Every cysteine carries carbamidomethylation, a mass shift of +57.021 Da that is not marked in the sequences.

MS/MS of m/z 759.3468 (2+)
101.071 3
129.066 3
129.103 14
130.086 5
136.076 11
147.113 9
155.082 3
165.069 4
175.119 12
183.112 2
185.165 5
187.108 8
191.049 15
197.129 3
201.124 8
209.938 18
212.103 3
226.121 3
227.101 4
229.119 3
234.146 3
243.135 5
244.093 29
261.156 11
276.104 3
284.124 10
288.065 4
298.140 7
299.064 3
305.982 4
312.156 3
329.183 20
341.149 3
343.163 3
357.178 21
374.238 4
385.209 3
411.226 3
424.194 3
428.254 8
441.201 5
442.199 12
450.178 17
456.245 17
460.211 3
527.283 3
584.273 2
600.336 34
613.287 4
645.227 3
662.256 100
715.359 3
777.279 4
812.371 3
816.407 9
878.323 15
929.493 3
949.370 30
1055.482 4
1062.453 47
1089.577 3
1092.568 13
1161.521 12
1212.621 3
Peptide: GADLVIATDPDCDR (prob. 0.99)
Formula: C61H100N18O25S; Calculated monoisotopic mass: 1516.6828 Da; Precursor mass error: -2.5 ppm; Cleavages seen: 10 of 13; Protein match: Phosphoglucomutase (pgm, Q186D0); Organism: Clostridioides difficile; Neutral mass: 1516.679 Da
Peaks accounted for:
  175.119 y_1
  450.178 y_3
  662.256 y_5
  777.279 y_6
  878.323 y_7
  949.370 y_8
  1062.453 y_9
  1161.521 y_10
  129.066 b_2
  244.093 b_3
  357.178 b_4
  456.245 b_5
  645.227 y_5-NH3
  101.071 a_2
  329.183 a_4
  201.124 int DL-CO
  229.119 int DL

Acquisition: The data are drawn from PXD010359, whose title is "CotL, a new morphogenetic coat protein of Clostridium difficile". Sample organism: Clostridioides difficile 630. The sample: strain: 630; material: spores; extract: total spore proteins, urea 8 M. The digest was prepared with trypsin. For these measurements the instrument was Q Exactive HF and fragmentation was done by HCD.